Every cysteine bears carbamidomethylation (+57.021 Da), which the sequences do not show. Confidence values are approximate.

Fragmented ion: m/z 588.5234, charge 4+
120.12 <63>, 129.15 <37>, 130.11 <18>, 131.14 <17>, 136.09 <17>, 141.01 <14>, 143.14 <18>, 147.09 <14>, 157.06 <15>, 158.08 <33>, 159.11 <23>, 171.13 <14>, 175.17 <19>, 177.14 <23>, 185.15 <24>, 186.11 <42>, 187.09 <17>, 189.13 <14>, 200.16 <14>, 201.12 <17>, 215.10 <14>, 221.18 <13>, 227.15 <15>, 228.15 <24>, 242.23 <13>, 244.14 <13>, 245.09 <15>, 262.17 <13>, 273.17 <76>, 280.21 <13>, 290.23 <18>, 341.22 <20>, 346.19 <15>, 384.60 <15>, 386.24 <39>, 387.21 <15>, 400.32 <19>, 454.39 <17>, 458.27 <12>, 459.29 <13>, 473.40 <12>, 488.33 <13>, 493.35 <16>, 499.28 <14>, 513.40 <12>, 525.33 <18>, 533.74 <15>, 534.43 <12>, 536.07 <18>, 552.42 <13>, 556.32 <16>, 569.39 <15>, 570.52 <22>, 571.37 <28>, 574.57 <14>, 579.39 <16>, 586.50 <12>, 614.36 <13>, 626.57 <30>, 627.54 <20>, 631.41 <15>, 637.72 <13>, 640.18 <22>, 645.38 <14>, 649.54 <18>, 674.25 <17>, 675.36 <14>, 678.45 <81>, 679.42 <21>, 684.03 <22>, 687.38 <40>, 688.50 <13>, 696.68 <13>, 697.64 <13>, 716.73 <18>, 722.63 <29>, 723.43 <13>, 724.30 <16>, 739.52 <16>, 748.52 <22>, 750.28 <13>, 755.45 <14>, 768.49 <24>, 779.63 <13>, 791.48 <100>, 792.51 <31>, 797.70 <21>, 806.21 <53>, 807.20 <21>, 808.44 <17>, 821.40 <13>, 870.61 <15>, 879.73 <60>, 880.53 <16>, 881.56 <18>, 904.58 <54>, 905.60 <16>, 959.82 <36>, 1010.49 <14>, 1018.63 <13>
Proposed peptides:
#1 NAFTCFDEDNAGKIHEDVLR (99%)
Modifications: only the fixed ones
Bonds covered: 12 of 19
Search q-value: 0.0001
Protein's organism: Exaiptasia diaphana
Order not shown by the fragments: N1-A2, F3-T4, A11-K13, E16-L19
Labelled peaks: 175.17 -> y1 | 631.41 -> y5 | 768.49 -> y6 | 881.56 -> y7 | 569.39 -> y10^2+ | 626.57 -> y11^2+ | 684.03 -> y12^2+ | 748.52 -> y13^2+ | 806.21 -> y14^2+ | 879.73 -> y15^2+ | 959.82 -> y16^2+ | 186.11 -> b2 | 158.08 -> a2 | 120.12 -> immonium F

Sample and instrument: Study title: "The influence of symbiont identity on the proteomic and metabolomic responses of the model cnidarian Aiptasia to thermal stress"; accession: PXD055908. The sample was prepared from Exaiptasia diaphana. Digested with trypsin. Peptides were fragmented with HCD and the spectra were recorded on Orbitrap Fusion Lumos. Low-resolution MS/MS; allow 0.5 m/z on fragment masses.